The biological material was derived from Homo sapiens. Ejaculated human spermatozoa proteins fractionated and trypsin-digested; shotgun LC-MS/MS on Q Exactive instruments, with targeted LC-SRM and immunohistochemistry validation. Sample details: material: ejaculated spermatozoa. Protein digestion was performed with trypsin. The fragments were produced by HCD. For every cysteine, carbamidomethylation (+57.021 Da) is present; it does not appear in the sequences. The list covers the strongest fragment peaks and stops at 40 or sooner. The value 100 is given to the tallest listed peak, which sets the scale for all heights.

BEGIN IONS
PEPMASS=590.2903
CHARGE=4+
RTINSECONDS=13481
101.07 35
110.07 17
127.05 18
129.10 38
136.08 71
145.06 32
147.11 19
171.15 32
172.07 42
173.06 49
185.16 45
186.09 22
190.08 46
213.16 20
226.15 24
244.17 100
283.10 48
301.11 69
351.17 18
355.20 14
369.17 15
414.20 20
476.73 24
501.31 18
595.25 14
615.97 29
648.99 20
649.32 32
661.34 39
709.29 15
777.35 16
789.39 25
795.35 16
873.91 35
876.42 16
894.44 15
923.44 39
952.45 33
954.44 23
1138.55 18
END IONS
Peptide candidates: {"N(deam)GQLVVDNHEISVYQCKEPK": "85%", "NGQ(deam)LVVDNHEISVYQCKEPK": "15%"}
Modifications: deamidation on N1; Calculated monoisotopic mass: 2357.1322 Da; Precursor mass error: -0.0 ppm; Cleavages seen: 12 of 19; Protein: Glyceraldehyde-3-phosphate dehydrogenase, testis-specific (GAPDHS, O14556); Protein positions: 135-154; Taxon: Homo sapiens; Stretches of unproven order: N1-G2, D7-I11, S12-V13, K17-E18
Ions assigned (best match): 147.11 -> y1; 244.17 -> y2; 501.31 -> y4; 661.34 -> y5; 789.39 -> y6; 952.45 -> y7; 476.73 -> y7 2+; 1138.55 -> y9; 873.91 -> y14 2+; 923.44 -> y15 2+; 615.97 -> y15 3+; 648.99 -> y16 3+; 173.06 -> b2; 301.11 -> b3; 414.20 -> b4; 129.10 -> y1-H2O; 226.15 -> y2-H2O; 355.20 -> y3-H2O; 283.10 -> b3-H2O; 145.06 -> a2; 185.16 -> int. LV-CO; 186.09 -> int. GQ; 213.16 -> int. LV; 101.07 -> imm. Q; 110.07 -> imm. H; 136.08 -> imm. Y; 649.32 -> y16 3+ M+1